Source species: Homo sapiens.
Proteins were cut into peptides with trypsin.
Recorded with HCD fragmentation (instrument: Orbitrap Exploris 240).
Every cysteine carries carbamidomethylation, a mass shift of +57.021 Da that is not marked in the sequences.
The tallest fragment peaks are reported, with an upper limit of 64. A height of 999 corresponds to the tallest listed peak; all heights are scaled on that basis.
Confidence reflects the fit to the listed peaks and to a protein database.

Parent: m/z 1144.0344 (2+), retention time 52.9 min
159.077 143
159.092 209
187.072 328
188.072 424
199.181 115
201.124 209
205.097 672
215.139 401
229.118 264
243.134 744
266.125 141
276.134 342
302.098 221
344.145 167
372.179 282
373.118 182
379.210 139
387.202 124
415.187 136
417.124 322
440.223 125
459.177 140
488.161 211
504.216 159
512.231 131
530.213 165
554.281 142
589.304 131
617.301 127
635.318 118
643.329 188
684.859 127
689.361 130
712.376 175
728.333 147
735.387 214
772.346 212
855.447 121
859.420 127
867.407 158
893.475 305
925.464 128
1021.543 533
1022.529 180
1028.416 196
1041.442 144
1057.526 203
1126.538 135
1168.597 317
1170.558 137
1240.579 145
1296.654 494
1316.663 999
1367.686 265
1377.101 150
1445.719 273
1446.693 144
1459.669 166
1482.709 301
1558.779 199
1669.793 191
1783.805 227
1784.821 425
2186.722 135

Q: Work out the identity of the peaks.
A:
m/z 205.10: y1
m/z 276.13: y2
m/z 243.13: b2
m/z 372.18: b3
m/z 643.33: b6
m/z 893.48: b8
m/z 1021.54: b9
m/z 1168.60: b10
m/z 1296.65: b11
m/z 1367.69: b12
m/z 1482.71: b13
m/z 1783.81: b16
m/z 512.23: b5-H2O
m/z 215.14: a2
m/z 302.10: int DAD
m/z 344.15: int DDI
m/z 379.21: int LHQ
m/z 417.12: int DADD
m/z 159.09: Imm-W
m/z 1784.82: b16 M+1

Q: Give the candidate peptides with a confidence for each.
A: LEEASLLHQFQADADDIDAW
Confidence in the match: confident, 99%
Lower-ranked matches: none found